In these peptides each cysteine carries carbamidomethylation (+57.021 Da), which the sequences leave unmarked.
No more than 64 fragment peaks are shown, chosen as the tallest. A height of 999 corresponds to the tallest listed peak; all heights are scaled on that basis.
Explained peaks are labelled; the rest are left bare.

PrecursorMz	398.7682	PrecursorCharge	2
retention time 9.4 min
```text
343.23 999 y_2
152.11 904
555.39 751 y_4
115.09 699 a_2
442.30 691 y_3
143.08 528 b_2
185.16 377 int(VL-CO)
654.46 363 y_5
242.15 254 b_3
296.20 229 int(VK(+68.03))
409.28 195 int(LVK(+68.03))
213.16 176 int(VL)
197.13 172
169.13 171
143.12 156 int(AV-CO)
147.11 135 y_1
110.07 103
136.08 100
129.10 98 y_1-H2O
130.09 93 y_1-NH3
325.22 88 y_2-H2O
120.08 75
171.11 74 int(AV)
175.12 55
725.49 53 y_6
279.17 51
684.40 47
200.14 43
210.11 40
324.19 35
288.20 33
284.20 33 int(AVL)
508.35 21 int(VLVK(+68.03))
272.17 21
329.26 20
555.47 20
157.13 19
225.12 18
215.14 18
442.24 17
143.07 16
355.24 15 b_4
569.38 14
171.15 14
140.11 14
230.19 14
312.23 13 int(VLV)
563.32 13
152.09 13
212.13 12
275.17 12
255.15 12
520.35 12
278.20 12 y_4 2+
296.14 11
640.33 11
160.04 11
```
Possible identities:
1. AAVLVK(+68.03)K: 99%
Modified residues: crotonylation on K6 | Chemical formula: C38H69N9O9 | Precursor error: +0.0 ppm | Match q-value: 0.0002 | Protein: Large ribosomal subunit protein uL22 (rplV, P61177) | Position in protein: 43-49 | Neutral mass: 795.522 Da | Residues the ladder does not order: none

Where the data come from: Species: Escherichia coli. Conditions of this sample: material: whole-cell protein; genotype: wild type; extract: crotonyl-lysine peptide enrichment. Proteolytic enzyme: trypsin. Setup: Q Exactive, HCD.